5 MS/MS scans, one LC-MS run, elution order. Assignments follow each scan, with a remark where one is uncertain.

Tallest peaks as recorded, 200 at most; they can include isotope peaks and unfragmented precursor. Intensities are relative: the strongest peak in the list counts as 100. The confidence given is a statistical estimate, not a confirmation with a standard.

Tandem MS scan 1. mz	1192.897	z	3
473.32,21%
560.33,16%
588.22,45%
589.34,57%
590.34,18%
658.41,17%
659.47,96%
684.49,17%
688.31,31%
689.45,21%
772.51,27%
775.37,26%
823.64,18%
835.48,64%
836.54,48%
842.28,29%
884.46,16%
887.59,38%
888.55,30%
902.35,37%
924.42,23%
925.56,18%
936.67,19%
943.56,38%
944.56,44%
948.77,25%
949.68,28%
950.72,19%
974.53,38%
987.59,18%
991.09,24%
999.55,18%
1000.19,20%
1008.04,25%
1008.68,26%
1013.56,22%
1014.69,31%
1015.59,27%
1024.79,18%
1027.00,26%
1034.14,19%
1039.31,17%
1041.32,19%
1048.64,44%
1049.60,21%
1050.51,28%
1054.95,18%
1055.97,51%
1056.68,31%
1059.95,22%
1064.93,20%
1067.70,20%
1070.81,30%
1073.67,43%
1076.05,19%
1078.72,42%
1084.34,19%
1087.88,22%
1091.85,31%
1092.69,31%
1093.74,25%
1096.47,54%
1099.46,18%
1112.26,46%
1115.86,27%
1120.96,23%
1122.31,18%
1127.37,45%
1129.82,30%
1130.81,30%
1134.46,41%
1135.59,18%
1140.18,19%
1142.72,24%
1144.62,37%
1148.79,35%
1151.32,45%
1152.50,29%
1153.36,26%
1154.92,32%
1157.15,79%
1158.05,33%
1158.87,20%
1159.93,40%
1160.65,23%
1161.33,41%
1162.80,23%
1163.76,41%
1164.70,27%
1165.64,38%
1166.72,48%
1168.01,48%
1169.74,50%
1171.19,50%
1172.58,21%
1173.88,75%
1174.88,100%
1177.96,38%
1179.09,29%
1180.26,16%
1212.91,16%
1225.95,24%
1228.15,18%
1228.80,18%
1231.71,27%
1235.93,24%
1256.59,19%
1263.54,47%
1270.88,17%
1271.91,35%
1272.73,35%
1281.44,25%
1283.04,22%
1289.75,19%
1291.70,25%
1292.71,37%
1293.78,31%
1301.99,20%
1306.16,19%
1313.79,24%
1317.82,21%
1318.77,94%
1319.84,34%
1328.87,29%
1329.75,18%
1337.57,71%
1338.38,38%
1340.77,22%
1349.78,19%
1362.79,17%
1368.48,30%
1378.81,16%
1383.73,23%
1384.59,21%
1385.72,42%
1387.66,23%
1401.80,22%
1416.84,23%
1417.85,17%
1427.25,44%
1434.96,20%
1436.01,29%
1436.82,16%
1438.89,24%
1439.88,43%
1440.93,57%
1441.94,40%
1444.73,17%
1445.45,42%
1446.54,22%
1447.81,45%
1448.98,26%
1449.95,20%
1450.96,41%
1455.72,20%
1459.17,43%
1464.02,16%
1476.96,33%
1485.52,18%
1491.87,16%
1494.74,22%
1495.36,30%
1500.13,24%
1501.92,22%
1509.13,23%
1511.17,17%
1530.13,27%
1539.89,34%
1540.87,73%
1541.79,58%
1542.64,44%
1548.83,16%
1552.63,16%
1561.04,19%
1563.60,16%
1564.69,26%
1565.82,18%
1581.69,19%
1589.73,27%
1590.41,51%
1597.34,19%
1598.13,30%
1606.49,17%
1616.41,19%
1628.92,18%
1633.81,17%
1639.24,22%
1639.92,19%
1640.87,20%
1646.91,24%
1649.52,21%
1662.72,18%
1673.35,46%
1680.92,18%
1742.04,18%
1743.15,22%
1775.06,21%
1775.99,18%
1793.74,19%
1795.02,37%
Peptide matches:
  MSDLLQDVNQQLDQTANTLESTDQDIAN[Deamidated]QIRG picked at isotope +1 | 55%
  MSDLLQDVNQQLDQ[Deamidated]TANTLESTDQDIAN[Deamidated]QIRG | 10%
  MSDLLQDVNQQLDQ[Deamidated]TANTLESTDQDIANQ[Deamidated]IRG | 5%
What each peak is under the best match:
ion	m/z
y4+	473.32
b5+	560.33
y5+	588.22
y6+	659.47
b6+	688.31
y7+	772.51
y8+	887.59
y18++	974.53
b18++	1008.68
y20++	1096.47
b20++	1129.82
b10+	1144.62
y11+	1231.71
b11+	1272.73
y12+	1318.77
y12+ isotope	1319.84
b12+	1385.72
y26++	1444.73
y13+	1447.81
y13+ isotope	1448.98
b26++	1459.17
y27++	1509.13
y14+	1561.04
b29++	1616.41
b14+	1628.92

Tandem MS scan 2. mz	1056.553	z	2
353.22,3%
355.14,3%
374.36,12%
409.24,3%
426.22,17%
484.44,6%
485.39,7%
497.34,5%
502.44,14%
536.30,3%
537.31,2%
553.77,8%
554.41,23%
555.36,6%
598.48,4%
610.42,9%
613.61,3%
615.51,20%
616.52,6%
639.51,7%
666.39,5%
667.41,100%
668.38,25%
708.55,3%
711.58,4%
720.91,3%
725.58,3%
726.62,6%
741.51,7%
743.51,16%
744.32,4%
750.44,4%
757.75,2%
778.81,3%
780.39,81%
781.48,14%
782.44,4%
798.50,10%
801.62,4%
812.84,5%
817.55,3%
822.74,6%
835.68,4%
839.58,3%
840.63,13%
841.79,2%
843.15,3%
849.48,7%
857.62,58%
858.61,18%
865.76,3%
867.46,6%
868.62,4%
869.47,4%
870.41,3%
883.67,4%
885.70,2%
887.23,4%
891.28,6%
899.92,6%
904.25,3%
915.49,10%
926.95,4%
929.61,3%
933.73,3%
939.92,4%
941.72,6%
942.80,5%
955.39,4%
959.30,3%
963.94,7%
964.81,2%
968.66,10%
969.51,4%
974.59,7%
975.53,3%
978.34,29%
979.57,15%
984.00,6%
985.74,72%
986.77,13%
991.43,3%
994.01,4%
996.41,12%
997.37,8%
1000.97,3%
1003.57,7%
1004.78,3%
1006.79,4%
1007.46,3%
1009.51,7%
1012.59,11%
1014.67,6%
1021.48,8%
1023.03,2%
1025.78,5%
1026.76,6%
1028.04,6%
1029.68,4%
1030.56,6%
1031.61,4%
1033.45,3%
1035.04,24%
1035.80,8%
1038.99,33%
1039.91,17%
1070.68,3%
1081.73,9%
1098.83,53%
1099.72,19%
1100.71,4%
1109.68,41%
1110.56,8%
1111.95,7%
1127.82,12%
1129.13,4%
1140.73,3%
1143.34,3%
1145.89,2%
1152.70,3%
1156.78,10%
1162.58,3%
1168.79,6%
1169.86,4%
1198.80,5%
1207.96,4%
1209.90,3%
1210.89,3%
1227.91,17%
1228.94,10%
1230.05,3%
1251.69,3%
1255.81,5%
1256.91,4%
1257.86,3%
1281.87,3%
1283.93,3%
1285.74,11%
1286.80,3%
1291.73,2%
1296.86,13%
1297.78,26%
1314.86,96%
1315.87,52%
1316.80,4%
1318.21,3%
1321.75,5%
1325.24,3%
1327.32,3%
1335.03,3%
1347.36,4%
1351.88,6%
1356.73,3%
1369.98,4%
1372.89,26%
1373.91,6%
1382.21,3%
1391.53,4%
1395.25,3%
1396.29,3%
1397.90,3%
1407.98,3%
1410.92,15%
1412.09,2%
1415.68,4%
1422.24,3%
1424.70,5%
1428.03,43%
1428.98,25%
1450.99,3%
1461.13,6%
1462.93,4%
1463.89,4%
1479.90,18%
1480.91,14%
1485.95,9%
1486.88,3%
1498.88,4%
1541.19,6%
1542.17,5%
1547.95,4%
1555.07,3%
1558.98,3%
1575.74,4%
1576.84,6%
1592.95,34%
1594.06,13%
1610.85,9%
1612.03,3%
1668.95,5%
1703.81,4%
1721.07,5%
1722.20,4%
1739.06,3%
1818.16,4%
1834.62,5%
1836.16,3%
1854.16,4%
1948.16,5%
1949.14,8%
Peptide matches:
  E[Carbamidomethyl]GAEQIISEIQNQLQNLK | 40%
  EGAE[Carbamidomethyl]QIISEIQNQLQNLK | 25%
The site of the modification is ambiguous.
What each peak is under the best match:
ion	m/z
y3+	374.36
b4-H2O+	426.22
y4-H2O+	484.44
y4+	502.44
b5-H2O+	554.41
y5+	615.51
y5+ isotope	616.52
b6-H2O+	667.41
y6-H2O+	725.58
y6-NH3+	726.62
y6+	743.51
y6+ isotope	744.32
b7+	798.50
y7-NH3+	840.63
y7-NH3+ isotope	841.79
y7+	857.62
y7+ isotope	858.61
b8+	885.70
y8-NH3+	968.66
y8-NH3+ isotope	969.51
y8+	985.74
y8+ isotope	986.77
b9+	1014.67
y9-NH3+	1081.73
y9+	1098.83
y9+ isotope	1099.72
b10-H2O+	1109.68
b10-H2O+ isotope	1110.56
b10+	1127.82
y10+	1227.91
y10+ isotope	1228.94
b11+	1255.81
b11+ isotope	1256.91
y11-H2O+	1296.86
y11-NH3+	1297.78
y11+	1314.86
y11+ isotope	1315.87
b12-H2O+	1351.88
y12-NH3+	1410.92
y12-NH3+ isotope	1412.09
y12+	1428.03
y12+ isotope	1428.98
b13-H2O+	1479.90
b14-H2O+	1592.95
b14-H2O+ isotope	1594.06
b14+	1610.85
b14+ isotope	1612.03
b15-H2O+	1721.07
b15-H2O+ isotope	1722.20
b15+	1739.06
b17-H2O+	1948.16
b17-NH3+	1949.14

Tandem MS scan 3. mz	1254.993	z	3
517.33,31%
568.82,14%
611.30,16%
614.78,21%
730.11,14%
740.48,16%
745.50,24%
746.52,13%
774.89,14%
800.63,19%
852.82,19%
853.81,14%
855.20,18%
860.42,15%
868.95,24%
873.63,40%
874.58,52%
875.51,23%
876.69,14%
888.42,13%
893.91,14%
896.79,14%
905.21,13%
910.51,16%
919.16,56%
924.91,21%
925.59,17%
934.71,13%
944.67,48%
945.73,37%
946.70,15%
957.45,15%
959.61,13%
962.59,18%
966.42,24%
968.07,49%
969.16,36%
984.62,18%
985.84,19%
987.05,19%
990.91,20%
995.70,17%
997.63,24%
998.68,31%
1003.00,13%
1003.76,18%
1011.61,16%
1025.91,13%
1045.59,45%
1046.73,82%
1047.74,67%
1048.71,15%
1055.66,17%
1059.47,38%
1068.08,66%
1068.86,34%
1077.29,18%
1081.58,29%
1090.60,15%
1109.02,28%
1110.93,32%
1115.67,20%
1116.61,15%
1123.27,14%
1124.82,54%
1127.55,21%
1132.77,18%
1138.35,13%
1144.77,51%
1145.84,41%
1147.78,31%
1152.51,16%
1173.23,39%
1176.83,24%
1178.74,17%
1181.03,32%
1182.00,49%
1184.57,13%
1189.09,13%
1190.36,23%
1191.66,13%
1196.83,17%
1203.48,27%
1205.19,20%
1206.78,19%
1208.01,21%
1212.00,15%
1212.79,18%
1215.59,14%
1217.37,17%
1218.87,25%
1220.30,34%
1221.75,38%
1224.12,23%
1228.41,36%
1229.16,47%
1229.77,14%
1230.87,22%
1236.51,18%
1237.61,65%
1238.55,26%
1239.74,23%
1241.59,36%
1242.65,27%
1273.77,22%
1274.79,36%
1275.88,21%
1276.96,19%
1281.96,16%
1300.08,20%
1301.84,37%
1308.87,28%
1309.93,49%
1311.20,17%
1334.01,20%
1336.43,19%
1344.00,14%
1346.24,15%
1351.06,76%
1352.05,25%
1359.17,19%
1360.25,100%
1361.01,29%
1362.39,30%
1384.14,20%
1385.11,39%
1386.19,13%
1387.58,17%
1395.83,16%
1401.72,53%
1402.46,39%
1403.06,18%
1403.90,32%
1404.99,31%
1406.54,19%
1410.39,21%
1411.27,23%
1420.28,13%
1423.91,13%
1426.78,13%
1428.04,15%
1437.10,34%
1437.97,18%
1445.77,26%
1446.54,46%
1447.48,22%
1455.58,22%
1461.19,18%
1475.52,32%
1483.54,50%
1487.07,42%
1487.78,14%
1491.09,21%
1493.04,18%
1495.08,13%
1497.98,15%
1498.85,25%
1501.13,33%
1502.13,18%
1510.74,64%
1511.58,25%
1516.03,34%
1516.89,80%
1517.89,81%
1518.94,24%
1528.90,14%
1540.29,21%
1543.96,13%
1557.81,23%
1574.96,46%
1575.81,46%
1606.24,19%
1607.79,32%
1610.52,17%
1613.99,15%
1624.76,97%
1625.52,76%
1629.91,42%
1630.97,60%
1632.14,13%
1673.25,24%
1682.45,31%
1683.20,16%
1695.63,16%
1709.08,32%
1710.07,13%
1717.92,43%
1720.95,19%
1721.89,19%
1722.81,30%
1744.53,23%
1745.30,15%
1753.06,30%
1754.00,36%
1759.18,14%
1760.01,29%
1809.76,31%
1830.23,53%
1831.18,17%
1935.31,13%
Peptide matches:
  LN[Deamidated]GGAMRVPTPNVSLVDLVAELNQEVTAEEVNAALK | 60%
  LNGGAMRVPTPN[Deamidated]VSLVDLVAELNQEVTAEEVNAALK | 15%
The site of the modification is ambiguous.
What each peak is under the best match:
ion	m/z
b8+	800.63
y8+	873.63
y9+	944.67
y9+ isotope	945.73
b19++	968.07
b10+	998.68
b20++	1003.76
y10+	1045.59
b21++	1068.08
b22++	1124.82
y11+	1144.77
y11+ isotope	1145.84
b23++	1182.00
b12-H2O+	1191.66
y23++	1228.41
y12+	1273.77
b13+	1308.87
b14+	1395.83
y13+	1401.72
b27++	1410.39
b28++	1445.77
b29++	1510.74
y14+	1516.03
b30++	1574.96
b16+	1607.79
b31++	1624.76

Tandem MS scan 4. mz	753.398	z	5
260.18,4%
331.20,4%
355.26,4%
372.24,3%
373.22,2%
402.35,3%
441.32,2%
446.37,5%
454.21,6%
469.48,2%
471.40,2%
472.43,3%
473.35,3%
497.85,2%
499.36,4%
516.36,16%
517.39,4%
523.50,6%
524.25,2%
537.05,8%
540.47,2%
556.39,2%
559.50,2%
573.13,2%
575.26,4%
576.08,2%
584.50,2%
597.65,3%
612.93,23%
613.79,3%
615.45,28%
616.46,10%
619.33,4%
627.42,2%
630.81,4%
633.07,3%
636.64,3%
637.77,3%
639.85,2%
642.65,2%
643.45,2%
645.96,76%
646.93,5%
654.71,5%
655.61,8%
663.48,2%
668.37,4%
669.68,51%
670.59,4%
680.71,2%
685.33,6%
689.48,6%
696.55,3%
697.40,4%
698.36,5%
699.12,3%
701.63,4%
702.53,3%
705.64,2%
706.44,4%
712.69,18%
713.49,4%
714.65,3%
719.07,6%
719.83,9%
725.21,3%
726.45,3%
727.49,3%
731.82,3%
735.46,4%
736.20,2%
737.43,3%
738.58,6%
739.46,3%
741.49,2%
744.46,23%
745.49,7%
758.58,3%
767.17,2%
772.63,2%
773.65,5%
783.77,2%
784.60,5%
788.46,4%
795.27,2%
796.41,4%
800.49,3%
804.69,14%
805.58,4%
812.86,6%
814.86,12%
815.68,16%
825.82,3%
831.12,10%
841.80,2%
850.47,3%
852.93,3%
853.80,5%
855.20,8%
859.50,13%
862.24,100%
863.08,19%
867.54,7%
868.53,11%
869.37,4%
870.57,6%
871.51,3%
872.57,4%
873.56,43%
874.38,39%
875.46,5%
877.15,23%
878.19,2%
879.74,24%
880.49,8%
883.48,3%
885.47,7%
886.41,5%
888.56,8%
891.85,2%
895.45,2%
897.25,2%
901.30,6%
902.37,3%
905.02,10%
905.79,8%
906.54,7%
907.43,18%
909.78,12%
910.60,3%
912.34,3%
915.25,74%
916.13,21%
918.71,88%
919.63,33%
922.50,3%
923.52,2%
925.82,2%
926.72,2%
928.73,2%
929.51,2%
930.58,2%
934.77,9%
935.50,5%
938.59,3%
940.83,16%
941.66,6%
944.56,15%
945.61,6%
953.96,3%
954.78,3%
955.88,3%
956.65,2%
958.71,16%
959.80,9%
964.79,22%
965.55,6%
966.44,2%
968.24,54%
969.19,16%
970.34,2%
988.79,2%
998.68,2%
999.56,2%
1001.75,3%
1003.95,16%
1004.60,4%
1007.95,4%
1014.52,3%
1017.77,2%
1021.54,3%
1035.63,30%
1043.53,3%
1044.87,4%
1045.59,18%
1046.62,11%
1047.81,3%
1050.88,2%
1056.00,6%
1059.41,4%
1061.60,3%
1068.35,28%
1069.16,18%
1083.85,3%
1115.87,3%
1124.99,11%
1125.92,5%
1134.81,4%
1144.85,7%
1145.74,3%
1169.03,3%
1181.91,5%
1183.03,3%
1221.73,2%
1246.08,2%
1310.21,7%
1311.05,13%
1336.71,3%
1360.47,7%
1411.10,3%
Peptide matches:
  LN[Deamidated]GGAMRVPTPNVSLVDLVAELNQEVTAEEVNAALK | 75%
  LNGGAMRVPTPN[Deamidated]VSLVDLVAELNQEVTAEEVNAALK | 10%
The site of the modification is ambiguous.
What each peak is under the best match:
ion	m/z
y2+	260.18
y3+	331.20
y4+	402.35
y5+	516.36
y5+ isotope	517.39
y6+	615.45
y6+ isotope	616.46
y7+	744.46
y7+ isotope	745.49
b8+	800.49
b16++	804.69
b17++	862.24
y8+	873.56
y16++	879.74
b18-H2O++	909.78
y17++	915.25
b18++	918.71
y9+	944.56
y9+ isotope	945.61
y18++	964.79
b19++	968.24
b20++	1003.95
y10+	1045.59
y10+ isotope	1046.62
b21++	1068.35
b22++	1124.99

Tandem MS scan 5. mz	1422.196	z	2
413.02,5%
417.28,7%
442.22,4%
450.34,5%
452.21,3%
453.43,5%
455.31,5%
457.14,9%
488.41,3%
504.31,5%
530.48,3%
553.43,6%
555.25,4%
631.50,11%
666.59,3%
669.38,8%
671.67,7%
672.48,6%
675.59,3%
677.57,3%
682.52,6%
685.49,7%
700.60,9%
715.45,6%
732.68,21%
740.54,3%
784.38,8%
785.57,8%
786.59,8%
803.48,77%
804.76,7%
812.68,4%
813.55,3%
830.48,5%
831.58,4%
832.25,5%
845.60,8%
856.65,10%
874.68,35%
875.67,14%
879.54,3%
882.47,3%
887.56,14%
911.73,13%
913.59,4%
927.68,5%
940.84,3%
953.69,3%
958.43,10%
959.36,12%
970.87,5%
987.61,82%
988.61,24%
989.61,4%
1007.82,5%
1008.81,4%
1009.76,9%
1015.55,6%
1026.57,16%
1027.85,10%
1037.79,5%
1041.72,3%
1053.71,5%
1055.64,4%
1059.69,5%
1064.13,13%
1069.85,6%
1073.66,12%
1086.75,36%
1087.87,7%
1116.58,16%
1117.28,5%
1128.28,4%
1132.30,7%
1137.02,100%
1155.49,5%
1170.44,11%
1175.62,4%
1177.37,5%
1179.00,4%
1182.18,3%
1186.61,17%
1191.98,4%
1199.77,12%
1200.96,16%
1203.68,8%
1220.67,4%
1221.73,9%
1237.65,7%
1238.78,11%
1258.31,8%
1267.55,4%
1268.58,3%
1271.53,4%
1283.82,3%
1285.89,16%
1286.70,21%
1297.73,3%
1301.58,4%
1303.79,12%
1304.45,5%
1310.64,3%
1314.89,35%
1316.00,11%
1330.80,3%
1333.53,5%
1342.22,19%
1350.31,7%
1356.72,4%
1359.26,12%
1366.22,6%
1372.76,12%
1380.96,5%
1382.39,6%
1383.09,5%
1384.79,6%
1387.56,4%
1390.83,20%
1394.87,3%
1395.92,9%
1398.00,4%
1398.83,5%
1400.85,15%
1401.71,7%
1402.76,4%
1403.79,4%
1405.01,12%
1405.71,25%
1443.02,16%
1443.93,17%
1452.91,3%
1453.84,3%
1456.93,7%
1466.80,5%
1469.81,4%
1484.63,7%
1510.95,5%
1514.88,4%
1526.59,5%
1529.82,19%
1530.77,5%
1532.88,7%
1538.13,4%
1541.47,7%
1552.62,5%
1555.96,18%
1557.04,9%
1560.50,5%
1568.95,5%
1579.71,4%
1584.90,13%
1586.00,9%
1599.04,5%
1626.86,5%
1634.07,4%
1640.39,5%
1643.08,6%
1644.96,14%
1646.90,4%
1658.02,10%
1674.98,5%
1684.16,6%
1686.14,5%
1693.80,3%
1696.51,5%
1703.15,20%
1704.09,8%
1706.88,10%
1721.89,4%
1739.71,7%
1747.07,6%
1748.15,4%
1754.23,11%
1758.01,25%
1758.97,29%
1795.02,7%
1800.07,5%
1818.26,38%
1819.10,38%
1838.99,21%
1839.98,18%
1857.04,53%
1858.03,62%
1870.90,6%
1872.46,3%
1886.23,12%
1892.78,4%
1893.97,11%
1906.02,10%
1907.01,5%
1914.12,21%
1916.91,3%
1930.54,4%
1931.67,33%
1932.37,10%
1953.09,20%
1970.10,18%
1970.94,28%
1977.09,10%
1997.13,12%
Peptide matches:
  EEVVDPEDIDM[Oxidation]LQDLVLAATNE[Carbamidomethyl]ALK | 70%
What each peak is:
ion	m/z
y5+	631.50
b6+	669.38
y6+	732.68
y7+	803.48
y8-H2O+	856.65
y8+	874.68
y8+ isotope	875.67
b8+	913.59
y9+	987.61
y9+ isotope	988.61
b9+	1026.57
y10+	1086.75
y10+ isotope	1087.87
y20++	1137.02
y11+	1199.77
y12+	1314.89
y12+ isotope	1316.00
y13+	1443.02
y13+ isotope	1443.93
b13+	1529.82
b13+ isotope	1530.77
y14-H2O+	1538.13
y14+	1555.96
y14+ isotope	1557.04
b14-H2O+	1626.86
b14+	1644.96
y15+	1703.15
y15+ isotope	1704.09
b15+	1758.01
b15+ isotope	1758.97
y16-H2O+	1800.07
y16+	1818.26
y16+ isotope	1819.10
b16-H2O+	1838.99
b16+	1857.04
b16+ isotope	1858.03
y17-NH3+	1914.12
b17-NH3+	1953.09
b17+	1970.10

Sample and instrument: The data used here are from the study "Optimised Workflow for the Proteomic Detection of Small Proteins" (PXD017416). Taxon: Bacillus subtilis subsp. subtilis str. 168. Recorded for this sample: strain: 168 trp+; material: cells (intracellular proteins); extract: Lys-C digest; method: LTQ Orbitrap Elite, CID. MS2 fragmentation method: CID. Fragments were measured at unit resolution, so match them within 0.5 m/z.